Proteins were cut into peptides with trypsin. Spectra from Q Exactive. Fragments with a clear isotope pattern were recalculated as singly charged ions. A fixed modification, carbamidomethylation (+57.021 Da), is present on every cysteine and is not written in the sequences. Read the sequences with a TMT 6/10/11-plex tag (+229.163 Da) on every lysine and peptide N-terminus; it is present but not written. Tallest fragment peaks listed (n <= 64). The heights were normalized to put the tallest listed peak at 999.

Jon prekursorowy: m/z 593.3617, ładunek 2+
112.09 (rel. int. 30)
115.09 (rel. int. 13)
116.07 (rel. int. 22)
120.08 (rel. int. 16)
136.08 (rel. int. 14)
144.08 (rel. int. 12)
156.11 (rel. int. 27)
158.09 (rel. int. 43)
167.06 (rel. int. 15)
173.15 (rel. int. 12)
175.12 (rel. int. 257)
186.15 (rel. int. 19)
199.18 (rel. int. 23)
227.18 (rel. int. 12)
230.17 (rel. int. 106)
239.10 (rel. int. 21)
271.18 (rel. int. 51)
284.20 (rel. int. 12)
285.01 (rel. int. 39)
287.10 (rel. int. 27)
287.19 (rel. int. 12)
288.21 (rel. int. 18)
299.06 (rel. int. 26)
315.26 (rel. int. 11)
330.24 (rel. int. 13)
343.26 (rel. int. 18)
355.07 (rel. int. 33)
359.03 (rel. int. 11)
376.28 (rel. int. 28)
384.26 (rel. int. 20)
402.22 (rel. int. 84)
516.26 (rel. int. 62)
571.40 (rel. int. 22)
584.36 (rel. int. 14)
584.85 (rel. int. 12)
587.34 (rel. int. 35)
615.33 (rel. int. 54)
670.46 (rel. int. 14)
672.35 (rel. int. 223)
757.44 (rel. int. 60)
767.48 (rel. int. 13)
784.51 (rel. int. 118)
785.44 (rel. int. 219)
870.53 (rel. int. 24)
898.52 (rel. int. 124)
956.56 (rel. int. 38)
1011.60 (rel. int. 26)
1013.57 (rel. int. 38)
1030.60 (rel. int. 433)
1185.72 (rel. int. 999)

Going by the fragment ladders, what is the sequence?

The precursor has m/z 593.3617 and charge 2+, which gives a neutral mass of 1184.709 Da.

y series from the C-terminal end, starting value H2O + H+ (19.018):
y1 175.12: +156.10 = R
y2 288.21: +113.09 = L/I
y(n) 571.40: +283.19 = unidentified residues
y(n) 670.46: +99.06 = V
y(n) 784.51: +114.05 = N
MH+ minus the last y ion: 401.21 = a gap that fits D + G, after taking off the terminal +229.16 (order open)

b ions, from the N-terminus, starting at a proton (1.007):
b1 287.19: +286.18 = G with the terminal +229.16
b2 402.22: +115.03 = D
b3 516.26: +114.04 = N
b4 615.33: +99.07 = V
b5 672.35: +57.02 = G
b6 785.44: +113.09 = L/I
b7 898.52: +113.08 = L/I
b8 1011.60: +113.08 = L/I
Last b ion to whole peptide (MH+, less water): 156.11 = R

GDNVGLLLR, calculated mass 1184.708 Da, is the peptide that was matched. The steps do not tell L from I, so the letters chosen there are not shown by the ladders.

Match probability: 0.99
Interpreted peaks: 175.12 y1, 288.21 y2, 571.40 y5, 670.46 y6, 784.51 y7, 287.19 b1, 402.22 b2, 516.26 b3, 615.33 b4, 672.35 b5, 785.44 b6, 898.52 b7, 1011.60 b8, 158.09 y1-NH3, 271.18 y2-NH3, 384.26 y3-NH3, 767.48 y7-NH3, 587.34 a4, 757.44 a6, 870.53 a7, 584.36 prec-H2O(2+), 584.85 prec-NH3(2+), 1185.72 prec, 284.20 internal GLL, 112.09 R-NH3 immonium, 230.17 tag ion